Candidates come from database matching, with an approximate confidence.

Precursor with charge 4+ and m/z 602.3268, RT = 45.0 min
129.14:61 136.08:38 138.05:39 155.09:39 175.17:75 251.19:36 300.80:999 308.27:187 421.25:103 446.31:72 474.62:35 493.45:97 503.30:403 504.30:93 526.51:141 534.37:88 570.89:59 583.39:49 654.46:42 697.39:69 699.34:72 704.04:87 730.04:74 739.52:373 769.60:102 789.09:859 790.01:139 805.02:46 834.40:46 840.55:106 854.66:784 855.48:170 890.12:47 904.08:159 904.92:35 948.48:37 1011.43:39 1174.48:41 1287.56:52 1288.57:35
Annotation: y1 +R = 175.17, y4 +GTL = 446.31, y5 +G = 503.30, y6^2+ +P = 300.80, y7 +V = 699.34, y13^2+ = 730.04, y15^3+ +HN = 570.89, b3 +VAH = 308.27, b4 +I = 421.25, b5 +L = 534.37, b6 +Y = 697.39, b7 +H = 834.40, b8 +N = 948.48, b12^2+ = 739.52, b12^3+ = 493.45, b13^2+ +V = 789.09, b13^3+ = 526.51, b14^2+ +M = 854.66, b15^2+ +V = 904.08, y6-17 = 583.39, immonium Y = 136.08, y5 isotope = 504.30
Candidate peptides:
1. VAHILYHNPRFEVMVPGGTLR [confident, 99%]
PTMs: none
Elemental formula: C110H172N32O27S
Theoretical neutral mass: 2405.2790 Da
Explained intensity: 81%
Bonds covered: 13 of 20
Measured neutral mass: 2405.278 Da
Order not shown by the fragments: V1-H3, P9-E12, G18-L20

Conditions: Digested with trypsin. Acquired on Orbitrap Fusion with HCD. Low-resolution MS/MS; allow 0.5 m/z on fragment masses.